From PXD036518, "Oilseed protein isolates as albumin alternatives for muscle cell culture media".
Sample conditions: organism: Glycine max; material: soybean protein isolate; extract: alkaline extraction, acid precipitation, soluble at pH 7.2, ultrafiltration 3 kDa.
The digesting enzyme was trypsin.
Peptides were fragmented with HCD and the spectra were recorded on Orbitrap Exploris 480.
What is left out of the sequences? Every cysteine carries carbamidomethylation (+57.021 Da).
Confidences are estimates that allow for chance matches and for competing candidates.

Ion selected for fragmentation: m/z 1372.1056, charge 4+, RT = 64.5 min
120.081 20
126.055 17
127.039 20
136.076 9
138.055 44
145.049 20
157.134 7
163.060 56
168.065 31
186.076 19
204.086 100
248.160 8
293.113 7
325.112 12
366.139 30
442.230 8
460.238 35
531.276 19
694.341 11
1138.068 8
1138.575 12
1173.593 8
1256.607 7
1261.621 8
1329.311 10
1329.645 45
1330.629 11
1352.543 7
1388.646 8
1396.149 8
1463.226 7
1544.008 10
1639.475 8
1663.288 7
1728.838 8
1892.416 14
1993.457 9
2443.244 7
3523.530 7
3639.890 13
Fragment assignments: 120.081 [imm F], 136.076 [imm Y], 138.055 [HexNAc fragment oxonium], 157.134 [a2], 168.065 [HexNAc-2H2O oxonium], 186.076 [HexNAc-H2O oxonium], 204.086 [HexNAc oxonium], 248.160 [y2], 366.139 [HexHexNAc oxonium], 442.230 [y4-H2O], 460.238 [y4], 531.276 [y5], 694.341 [y6], 1138.068 [b21(2+)], 1138.575 [b21(2+) iso1], 1173.593 [b22(2+)], 1261.621 [Y0(3+)], 1329.311 [Y1(3+)], 1329.645 [Y1(3+) iso1], 1993.457 [Y1(2+)]
Peptide candidates:
1. ALYSTPIHIWDKETGSVASFAASFN(HexNAc2Hex8)FTFYAPDTK [0.90]
Mods: an N-glycan of composition HexNAc2Hex8 on N25; Theoretical neutral mass: 5484.4118 Da; Bonds covered: 6 of 33; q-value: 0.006; Protein's organism: Glycine max; Neutral mass: 5484.393 Da